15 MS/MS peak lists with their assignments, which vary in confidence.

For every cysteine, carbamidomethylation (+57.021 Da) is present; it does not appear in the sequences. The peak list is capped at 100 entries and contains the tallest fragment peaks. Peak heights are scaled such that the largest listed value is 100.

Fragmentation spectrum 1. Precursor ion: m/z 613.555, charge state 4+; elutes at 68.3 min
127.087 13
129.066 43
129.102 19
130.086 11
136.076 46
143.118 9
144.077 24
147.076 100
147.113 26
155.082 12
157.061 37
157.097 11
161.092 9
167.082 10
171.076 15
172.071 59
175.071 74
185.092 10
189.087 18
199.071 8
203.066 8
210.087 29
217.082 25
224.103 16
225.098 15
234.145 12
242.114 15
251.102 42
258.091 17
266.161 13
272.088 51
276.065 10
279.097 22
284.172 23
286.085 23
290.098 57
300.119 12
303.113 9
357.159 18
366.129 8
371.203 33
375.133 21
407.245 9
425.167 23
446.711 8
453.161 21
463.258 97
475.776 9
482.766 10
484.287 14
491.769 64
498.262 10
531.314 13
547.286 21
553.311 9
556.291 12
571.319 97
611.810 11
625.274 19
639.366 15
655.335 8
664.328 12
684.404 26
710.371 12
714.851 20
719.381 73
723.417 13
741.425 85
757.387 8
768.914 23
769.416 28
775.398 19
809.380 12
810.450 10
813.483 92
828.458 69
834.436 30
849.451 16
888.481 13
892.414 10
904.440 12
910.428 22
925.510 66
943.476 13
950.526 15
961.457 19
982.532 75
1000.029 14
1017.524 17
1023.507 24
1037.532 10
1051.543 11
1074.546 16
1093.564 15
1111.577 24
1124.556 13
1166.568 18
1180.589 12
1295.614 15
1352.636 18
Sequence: SSDYISRTITSEEGPSGISLSHK (0.99)
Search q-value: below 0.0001; Order taken from the database: S6-R7, S11-E12
Fragment ions: [(127.09, "int(GP-CO)"), (129.10, "y1-H2O"), (130.09, "y1-NH3"), (136.08, "Imm-Y"), (147.08, "a2"), (147.11, "y1"), (155.08, "int(GP)"), (157.06, "b2-H2O"), (157.10, "int(PS-CO)"), (161.09, "int(TS-CO)"), (167.08, "int(PS-H2O)"), (171.08, "int(TS-H2O)"), (175.07, "b2"), (185.09, "int(PS)"), (189.09, "int(TS)"), (199.07, "int(SE-H2O)"), (203.07, "int(SD)"), (217.08, "int(SE)"), (224.10, "int(GPS-H2O)"), (225.10, "int(SH)"), (242.11, "int(GPS)"), (251.10, "int(DY-CO)"), (266.16, "y2-H2O"), (272.09, "b3-H2O"), (279.10, "int(DY)"), (284.17, "y2"), (290.10, "b3"), (366.13, "int(SDY)"), (371.20, "y3"), (425.17, "a4"), (446.71, "b8-H2O²⁺"), (453.16, "b4"), (463.26, "y9²⁺"), (482.77, "y10-H2O²⁺"), (484.29, "y4"), (491.77, "y10²⁺"), (547.29, "y11-H2O²⁺"), (553.31, "y5-H2O"), (556.29, "y11²⁺"), (571.32, "y5"), (611.81, "y12-H2O²⁺"), (664.33, "y13²⁺"), (684.40, "y6"), (714.85, "y14²⁺"), (723.42, "y7-H2O"), (741.43, "y7"), (809.38, "b7"), (810.45, "y8-H2O"), (828.46, "y8"), (892.41, "b8-H2O"), (910.43, "b8"), (925.51, "y9"), (943.48, "y18²⁺"), (982.53, "y10"), (1000.03, "y19²⁺"), (1023.51, "b9"), (1093.56, "y11-H2O"), (1111.58, "y11"), (1124.56, "b10")]

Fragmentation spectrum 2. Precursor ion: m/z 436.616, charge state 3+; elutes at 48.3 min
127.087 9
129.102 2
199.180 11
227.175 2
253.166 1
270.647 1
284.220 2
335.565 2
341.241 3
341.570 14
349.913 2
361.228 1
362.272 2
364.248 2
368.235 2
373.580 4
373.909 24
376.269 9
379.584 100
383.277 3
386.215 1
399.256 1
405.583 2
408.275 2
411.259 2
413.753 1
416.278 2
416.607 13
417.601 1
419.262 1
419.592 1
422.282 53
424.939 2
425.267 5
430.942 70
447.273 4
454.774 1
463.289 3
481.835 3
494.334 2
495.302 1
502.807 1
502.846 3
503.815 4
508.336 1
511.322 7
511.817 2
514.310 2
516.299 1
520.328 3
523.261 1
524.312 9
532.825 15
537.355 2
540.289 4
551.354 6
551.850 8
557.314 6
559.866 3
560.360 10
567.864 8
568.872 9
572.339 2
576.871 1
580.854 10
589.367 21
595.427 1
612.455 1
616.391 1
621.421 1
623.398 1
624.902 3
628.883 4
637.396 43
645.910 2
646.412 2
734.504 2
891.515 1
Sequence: unassigned

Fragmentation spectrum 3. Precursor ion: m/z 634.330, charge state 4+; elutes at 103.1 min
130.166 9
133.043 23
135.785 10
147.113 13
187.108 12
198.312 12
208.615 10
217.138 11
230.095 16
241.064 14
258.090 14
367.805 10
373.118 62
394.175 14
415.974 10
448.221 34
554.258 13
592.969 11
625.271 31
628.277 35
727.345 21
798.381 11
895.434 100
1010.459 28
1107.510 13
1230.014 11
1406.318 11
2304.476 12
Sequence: no confident match

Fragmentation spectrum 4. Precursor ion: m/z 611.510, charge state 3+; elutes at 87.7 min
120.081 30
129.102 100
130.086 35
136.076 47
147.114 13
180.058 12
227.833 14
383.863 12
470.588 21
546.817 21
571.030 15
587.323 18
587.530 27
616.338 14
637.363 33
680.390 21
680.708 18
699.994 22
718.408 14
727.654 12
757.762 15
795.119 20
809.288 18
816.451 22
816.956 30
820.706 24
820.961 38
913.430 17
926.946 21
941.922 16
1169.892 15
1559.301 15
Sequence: unidentified

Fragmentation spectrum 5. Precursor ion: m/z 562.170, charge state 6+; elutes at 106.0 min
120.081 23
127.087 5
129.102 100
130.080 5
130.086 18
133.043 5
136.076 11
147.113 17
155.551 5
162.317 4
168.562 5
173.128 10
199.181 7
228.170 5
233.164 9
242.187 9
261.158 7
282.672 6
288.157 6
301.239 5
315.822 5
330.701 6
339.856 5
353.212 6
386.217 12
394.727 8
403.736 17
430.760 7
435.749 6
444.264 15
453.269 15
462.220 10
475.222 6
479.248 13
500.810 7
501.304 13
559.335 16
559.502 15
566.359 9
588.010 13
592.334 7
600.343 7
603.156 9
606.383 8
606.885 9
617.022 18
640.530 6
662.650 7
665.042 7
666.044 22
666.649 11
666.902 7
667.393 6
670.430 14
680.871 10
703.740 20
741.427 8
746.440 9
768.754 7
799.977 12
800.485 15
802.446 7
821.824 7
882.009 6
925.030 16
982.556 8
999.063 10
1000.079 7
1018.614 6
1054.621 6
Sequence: unknown

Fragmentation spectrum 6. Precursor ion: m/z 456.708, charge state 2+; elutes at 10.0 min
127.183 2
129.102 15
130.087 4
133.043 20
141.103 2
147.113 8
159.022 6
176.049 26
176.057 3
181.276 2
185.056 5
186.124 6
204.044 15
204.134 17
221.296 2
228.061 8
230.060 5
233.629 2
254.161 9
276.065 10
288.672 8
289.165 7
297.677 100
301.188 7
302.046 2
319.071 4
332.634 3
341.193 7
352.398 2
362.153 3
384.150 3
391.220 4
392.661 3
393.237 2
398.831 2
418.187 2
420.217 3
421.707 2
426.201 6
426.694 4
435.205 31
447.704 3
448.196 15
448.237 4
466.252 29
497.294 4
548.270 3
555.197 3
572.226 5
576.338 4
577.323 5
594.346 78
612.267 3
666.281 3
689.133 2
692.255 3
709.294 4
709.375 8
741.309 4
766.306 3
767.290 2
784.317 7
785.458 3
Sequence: no reliable match

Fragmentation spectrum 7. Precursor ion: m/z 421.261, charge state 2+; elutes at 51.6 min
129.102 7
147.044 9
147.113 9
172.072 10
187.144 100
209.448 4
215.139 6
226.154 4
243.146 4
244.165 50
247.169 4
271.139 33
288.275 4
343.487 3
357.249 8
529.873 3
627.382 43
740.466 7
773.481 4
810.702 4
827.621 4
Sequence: TLGNVLPK (0.90)
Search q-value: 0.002; Order taken from the database: G3-V5
Fragment ions: [(129.10, "y1-H2O"), (147.11, "y1"), (172.07, "int(GN)"), (187.14, "a2"), (215.14, "b2"), (226.15, "y2-H2O"), (244.17, "y2"), (271.14, "int(GNV)"), (357.25, "y3"), (627.38, "y6"), (740.47, "y7")]

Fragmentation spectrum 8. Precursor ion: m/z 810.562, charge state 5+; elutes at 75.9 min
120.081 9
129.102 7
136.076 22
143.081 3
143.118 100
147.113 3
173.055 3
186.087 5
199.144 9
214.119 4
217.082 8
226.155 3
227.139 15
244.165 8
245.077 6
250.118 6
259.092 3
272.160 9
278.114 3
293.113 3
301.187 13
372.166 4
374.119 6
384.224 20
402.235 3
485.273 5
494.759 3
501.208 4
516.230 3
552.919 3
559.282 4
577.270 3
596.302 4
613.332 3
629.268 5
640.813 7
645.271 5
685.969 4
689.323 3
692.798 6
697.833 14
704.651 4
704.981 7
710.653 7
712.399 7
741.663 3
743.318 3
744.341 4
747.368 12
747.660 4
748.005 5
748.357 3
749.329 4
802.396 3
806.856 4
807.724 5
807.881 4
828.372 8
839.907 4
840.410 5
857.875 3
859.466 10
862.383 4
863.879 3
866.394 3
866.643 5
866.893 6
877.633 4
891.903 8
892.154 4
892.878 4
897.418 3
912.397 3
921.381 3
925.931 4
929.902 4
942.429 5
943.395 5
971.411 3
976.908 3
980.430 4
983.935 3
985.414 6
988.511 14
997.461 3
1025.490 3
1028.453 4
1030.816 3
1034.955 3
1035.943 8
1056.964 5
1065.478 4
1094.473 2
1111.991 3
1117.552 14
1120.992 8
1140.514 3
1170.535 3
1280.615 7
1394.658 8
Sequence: no peptide assigned

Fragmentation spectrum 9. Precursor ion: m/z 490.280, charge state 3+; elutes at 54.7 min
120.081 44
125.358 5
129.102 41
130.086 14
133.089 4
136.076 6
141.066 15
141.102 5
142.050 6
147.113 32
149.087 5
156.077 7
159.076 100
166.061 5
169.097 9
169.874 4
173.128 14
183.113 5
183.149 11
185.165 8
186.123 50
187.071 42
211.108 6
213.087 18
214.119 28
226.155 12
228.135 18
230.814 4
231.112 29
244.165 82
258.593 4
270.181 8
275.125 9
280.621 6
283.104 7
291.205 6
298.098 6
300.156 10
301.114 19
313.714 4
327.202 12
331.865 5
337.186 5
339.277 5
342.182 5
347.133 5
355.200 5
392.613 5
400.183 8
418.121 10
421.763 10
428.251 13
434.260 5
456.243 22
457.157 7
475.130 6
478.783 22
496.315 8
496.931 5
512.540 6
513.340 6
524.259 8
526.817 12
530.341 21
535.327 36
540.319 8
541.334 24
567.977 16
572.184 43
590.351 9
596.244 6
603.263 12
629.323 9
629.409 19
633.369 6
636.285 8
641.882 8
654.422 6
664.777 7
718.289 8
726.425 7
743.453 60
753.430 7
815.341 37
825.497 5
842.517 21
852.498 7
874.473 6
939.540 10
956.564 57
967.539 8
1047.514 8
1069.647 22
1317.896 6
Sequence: none found

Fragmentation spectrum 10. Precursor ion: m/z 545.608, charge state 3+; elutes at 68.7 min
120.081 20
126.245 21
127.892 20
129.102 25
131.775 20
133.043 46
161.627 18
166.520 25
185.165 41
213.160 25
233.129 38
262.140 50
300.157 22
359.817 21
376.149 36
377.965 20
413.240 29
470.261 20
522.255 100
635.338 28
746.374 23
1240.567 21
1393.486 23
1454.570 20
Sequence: VLAEVACEQLPYDK (0.90)
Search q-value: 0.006; Order taken from the database: V1-L2, A3-E4, V5-Q9, P11-Y12, D13-K14
Fragment ions: [(129.10, "y1-H2O"), (133.04, "Imm-C(cam)"), (185.17, "a2"), (213.16, "b2"), (262.14, "y2"), (300.16, "int(AEV)"), (376.15, "int(PYD)"), (413.24, "b4"), (522.26, "y4"), (635.34, "y5"), (746.37, "y6-NH3")]

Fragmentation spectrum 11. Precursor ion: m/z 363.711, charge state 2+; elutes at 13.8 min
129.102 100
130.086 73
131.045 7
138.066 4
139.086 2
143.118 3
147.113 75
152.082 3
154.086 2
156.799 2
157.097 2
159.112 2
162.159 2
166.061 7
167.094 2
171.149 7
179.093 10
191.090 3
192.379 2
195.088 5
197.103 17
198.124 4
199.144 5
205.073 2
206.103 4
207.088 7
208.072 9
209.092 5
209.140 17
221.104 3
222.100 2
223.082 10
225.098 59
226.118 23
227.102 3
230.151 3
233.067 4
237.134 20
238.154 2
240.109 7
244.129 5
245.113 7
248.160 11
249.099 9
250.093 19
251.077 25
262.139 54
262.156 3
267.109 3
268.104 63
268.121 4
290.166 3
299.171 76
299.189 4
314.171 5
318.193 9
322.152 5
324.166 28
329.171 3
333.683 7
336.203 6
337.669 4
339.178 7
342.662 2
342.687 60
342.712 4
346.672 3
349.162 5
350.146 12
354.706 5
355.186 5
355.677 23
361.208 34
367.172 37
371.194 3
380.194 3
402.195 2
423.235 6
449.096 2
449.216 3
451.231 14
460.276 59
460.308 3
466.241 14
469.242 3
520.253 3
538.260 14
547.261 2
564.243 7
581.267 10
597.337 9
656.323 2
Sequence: no confident match

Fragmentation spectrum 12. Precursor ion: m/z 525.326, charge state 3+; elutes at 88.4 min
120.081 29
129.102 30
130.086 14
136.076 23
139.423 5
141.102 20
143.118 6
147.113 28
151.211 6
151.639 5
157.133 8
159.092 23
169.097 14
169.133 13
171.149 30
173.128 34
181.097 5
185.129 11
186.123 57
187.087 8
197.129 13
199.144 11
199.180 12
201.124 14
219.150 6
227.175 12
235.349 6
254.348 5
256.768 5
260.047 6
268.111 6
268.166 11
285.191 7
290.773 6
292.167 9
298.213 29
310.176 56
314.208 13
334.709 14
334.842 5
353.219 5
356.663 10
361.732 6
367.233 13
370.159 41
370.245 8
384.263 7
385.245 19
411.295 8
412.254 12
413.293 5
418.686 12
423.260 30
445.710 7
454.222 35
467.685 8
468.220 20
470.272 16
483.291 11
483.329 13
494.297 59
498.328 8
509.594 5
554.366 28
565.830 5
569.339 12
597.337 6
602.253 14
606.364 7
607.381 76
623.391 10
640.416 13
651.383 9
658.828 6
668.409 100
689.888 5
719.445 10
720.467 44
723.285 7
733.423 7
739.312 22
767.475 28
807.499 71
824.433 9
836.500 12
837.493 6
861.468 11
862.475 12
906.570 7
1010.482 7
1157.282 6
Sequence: none found

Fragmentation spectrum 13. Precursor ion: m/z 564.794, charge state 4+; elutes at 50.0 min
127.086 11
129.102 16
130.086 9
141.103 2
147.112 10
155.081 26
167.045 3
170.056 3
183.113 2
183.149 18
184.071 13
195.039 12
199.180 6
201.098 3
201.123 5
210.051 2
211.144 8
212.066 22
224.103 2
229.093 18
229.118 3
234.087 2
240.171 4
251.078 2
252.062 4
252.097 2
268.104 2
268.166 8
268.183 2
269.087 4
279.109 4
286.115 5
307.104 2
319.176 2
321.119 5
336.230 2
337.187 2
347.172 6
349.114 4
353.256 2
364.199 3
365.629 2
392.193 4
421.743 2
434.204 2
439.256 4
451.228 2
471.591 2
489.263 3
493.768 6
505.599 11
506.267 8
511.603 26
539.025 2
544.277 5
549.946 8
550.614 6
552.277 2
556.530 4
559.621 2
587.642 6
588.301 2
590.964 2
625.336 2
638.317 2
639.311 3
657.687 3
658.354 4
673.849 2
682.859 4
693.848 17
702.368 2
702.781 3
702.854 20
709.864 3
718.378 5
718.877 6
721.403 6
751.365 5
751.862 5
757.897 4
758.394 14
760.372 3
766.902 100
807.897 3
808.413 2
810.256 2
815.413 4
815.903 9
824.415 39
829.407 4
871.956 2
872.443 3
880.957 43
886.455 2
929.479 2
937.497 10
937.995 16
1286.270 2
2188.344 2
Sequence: NNGPIIDPALCRCCRAIKK (0.99)
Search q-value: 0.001; Order taken from the database: L10-K18
Fragment ions: [(127.09, "int(GP-CO)"), (129.10, "y1-H2O"), (130.09, "y1-NH3"), (147.11, "y1"), (155.08, "int(GP)"), (183.15, "int(PI-CO)"), (201.10, "a2"), (201.12, "int(ID-CO)"), (211.14, "int(PI)"), (212.07, "b2-NH3"), (229.09, "b2"), (229.12, "int(ID)"), (268.10, "b3-H2O"), (268.17, "int(GPI)"), (269.09, "b3-NH3"), (286.12, "b3"), (439.26, "int(PIID)"), (511.60, "y12³⁺"), (549.95, "y13³⁺"), (587.64, "y14³⁺"), (625.34, "y15³⁺"), (657.69, "y16³⁺"), (682.86, "y10²⁺"), (709.86, "y11-NH3²⁺"), (718.38, "y11²⁺"), (718.88, "y11²⁺ 13C"), (758.39, "y12-NH3²⁺"), (766.90, "y12²⁺"), (815.41, "y13-H2O²⁺"), (815.90, "y13-NH3²⁺"), (824.42, "y13²⁺"), (871.96, "y14-H2O²⁺"), (872.44, "y14-NH3²⁺"), (880.96, "y14²⁺"), (937.50, "y15²⁺"), (938.00, "y15²⁺ 13C")]

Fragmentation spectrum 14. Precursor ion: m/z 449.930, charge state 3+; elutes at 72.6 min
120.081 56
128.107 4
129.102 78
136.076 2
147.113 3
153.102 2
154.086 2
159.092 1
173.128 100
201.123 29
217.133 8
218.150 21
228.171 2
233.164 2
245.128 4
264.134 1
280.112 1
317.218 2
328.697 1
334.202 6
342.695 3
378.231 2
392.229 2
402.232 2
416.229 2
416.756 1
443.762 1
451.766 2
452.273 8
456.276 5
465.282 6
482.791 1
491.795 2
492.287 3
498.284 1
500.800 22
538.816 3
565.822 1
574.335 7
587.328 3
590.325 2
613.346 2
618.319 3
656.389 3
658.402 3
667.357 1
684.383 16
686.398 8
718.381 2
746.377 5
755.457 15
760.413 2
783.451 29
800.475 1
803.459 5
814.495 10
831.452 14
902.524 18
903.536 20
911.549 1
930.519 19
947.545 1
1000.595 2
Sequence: SLFPPRVYAVKA (0.60) or something else (0.40)
Fragment ions: [(120.08, "Imm-F"), (136.08, "Imm-Y"), (173.13, "a2"), (201.12, "b2"), (217.13, "int(FP-CO)"), (218.15, "y2"), (228.17, "int(VK)"), (245.13, "int(FP)"), (317.22, "y3"), (334.20, "y9³⁺"), (443.76, "y8-NH3²⁺"), (452.27, "y8²⁺"), (492.29, "y9-NH3²⁺"), (498.28, "int(FPPR)"), (500.80, "y9²⁺"), (565.82, "b10²⁺"), (574.34, "y10²⁺"), (587.33, "int(PRVYA)"), (613.35, "int(PPRVY)"), (684.38, "int(PPRVYA)"), (686.40, "int(PRVYAV)"), (903.54, "y8"), (1000.60, "y9")]

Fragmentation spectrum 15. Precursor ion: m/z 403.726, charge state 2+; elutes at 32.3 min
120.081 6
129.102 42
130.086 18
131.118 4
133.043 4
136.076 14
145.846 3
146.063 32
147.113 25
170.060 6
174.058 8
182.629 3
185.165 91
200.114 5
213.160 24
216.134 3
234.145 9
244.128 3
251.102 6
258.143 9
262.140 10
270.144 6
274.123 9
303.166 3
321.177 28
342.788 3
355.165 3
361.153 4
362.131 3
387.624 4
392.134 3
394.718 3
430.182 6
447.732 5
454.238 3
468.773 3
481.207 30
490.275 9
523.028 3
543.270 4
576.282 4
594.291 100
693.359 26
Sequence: LVLCSSK (0.98)
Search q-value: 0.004; Order taken from the database: none
Fragment ions: [(129.10, "y1-H2O"), (130.09, "y1-NH3"), (133.04, "Imm-C(cam)"), (147.11, "y1"), (185.17, "a2"), (213.16, "b2"), (216.13, "y2-H2O"), (234.15, "y2"), (274.12, "int(LC)"), (303.17, "y3-H2O"), (321.18, "y3"), (361.15, "int(LCS)"), (394.72, "precursor-H2O²⁺"), (481.21, "y4"), (576.28, "y5-H2O"), (594.29, "y5"), (693.36, "y6")]

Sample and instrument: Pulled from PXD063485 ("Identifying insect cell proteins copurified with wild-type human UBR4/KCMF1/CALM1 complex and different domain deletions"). Sampled organism(s): Trichoplusia ni. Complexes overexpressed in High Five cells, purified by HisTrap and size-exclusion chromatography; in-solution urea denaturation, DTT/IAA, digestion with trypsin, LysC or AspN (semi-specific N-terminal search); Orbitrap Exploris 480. Digestion was done with trypsin. Instrument: Orbitrap Exploris 480, HCD.